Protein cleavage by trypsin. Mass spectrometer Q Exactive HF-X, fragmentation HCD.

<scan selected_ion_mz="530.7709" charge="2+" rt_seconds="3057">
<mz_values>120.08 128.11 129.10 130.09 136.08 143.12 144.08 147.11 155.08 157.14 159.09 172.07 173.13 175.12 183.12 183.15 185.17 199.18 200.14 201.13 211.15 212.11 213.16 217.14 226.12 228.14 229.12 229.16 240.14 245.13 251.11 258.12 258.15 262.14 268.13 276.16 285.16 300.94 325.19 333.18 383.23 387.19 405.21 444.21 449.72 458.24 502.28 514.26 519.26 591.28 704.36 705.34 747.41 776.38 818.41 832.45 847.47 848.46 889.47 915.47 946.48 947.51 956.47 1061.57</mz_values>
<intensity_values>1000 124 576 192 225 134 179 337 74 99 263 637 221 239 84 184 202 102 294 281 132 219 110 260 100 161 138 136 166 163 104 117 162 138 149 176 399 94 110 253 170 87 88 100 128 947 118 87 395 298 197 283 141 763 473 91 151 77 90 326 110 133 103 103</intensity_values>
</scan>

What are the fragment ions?
147.11 y1
262.14 y2
333.18 y3
519.26 y4
705.34 y5
776.38 y6
889.47 y7
172.07 b2
285.16 b3
129.10 y1-H2O
130.09 y1-NH3
268.13 b3-NH3
144.08 a2
444.21 int(AWW)
159.09 imm. W

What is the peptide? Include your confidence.
* NGIAWWADK, secure, 99%

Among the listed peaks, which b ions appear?
b2 and b3.

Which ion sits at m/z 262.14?
Peak m/z 262.14 -> y2: the last 2 residues (DK), charge 1+.